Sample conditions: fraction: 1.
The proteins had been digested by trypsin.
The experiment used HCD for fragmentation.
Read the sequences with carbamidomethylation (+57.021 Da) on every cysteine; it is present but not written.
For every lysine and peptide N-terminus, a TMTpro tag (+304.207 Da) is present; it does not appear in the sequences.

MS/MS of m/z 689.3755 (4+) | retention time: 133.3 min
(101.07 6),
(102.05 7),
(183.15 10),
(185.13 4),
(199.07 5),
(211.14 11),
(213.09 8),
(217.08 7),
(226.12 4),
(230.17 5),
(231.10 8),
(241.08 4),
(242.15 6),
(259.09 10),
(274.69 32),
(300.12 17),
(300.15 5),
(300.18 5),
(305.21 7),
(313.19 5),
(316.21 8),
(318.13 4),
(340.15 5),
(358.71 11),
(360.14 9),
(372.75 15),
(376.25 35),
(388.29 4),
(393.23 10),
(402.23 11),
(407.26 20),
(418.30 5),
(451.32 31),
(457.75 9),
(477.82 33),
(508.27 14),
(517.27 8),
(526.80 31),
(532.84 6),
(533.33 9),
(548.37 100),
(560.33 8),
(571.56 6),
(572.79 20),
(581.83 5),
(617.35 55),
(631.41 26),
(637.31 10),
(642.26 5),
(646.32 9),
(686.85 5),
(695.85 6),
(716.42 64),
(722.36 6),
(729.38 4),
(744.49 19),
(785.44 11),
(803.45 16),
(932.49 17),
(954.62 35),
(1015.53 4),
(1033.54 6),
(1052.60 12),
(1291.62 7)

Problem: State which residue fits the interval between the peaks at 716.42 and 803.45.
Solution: The gap comes to 87.03. The residue that fits is serine (S), residue mass 87.03.

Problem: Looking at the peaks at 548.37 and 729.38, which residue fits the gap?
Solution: Gap: 181.01 | Match: threonine (T) with phosphorylation | Residue mass: 181.01

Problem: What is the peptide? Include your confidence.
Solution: APSGVSETEEVALQPLLT[Phospho]PK [near certain, 99%]

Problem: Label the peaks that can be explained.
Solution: 548.37 = y2; 716.42 = b5; 617.35 = b4; 376.25 = b1; 954.62 = y6-H3PO4; 477.82 = y6-H3PO4++; 274.69 = y2++; 451.32 = y1; 526.80 = y6++; 631.41 = y3-H3PO4; 744.49 = y4-H3PO4; 932.49 = b7; 300.12 = internal SET-H2O; 803.45 = b6; 372.75 = y4-H3PO4++; 1052.60 = y6; 211.14 = internal PL; 785.44 = b6-H2O; 183.15 = internal PL-CO; 259.09 = internal EE; 360.14 = internal ETE; 231.10 = internal ET; 316.21 = y3-H3PO4++; 560.33 = b3; 213.09 = internal ET-H2O; 102.05 = Imm-E; 305.21 = whole tag; 217.08 = internal SE; 1291.62 = b10; 101.07 = Imm-Q; 242.15 = internal LQ; 1033.54 = b8; 300.15 = internal EVA; 313.19 = internal ALQ; 199.07 = internal SE-H2O; 581.83 = y7-H2O++; 729.38 = y3; 226.12 = internal QP; 1015.53 = b8-H2O; 318.13 = internal SET; 185.13 = internal AL; 241.08 = internal EE-H2O

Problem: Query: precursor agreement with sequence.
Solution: The mass error is -0.7 ppm, as the calculated m/z is 689.3760.

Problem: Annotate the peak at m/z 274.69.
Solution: What appears at m/z 274.69 is y2++, namely the last 2 residues (PK), charge 2+.